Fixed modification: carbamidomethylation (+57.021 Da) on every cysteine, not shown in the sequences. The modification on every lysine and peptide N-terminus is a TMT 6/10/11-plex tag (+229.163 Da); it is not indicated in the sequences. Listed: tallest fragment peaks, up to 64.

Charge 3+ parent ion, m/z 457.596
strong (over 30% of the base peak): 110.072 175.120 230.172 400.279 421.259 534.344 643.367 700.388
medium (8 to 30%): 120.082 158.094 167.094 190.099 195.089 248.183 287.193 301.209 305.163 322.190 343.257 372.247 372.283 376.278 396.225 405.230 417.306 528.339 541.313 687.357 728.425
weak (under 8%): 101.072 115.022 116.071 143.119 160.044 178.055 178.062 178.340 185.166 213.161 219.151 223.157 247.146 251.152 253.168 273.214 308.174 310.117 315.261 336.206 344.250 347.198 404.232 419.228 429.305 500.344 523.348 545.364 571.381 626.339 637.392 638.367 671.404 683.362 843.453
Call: GLQDGHLVFR
Est. probability: 99%
Modified residues: only the fixed ones
Molecular formula: C59[13C]4H100N17[15N]O16
Theoretical neutral mass: 1369.7669 Da
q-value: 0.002
Taxon: Homo sapiens
Order taken from the database: none
Peaks accounted for: 101.07 immonium Q, 110.07 immonium H, 120.08 immonium F, 158.09 y(1)-NH3+, 167.09 int(GH-CO), 175.12 y(1)+, 185.17 int(LV-CO), 195.09 int(GH), 213.16 int(LV), 219.15 int(VF-CO), 223.16 int(HL-CO), 230.17 tag ion, 247.15 int(VF), 251.15 int(HL), 287.19 b(1)+, 305.16 y(2)-NH3+, 308.17 int(GHL), 310.12 int(DGH), 322.19 y(2)+, 336.21 y(5)++, 372.28 a(2)+, 400.28 b(2)+, 404.23 y(3)-NH3+, 419.23 b(6)++, 421.26 y(3)+, 500.34 a(3)+, 528.34 b(3)+, 534.34 y(4)+, 626.34 b(4)-NH3+, 643.37 b(4)+, 671.40 y(5)+, 683.36 b(5)-NH3+, 700.39 b(5)+, 728.43 y(6)+, 843.45 y(7)+

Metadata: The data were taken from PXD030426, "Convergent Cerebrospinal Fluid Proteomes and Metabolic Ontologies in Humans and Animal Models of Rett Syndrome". Species listed for the study: Homo sapiens and Rattus norvegicus. Proteins were digested with trypsin. Spectra from Orbitrap Fusion Lumos, fragmentation method HCD.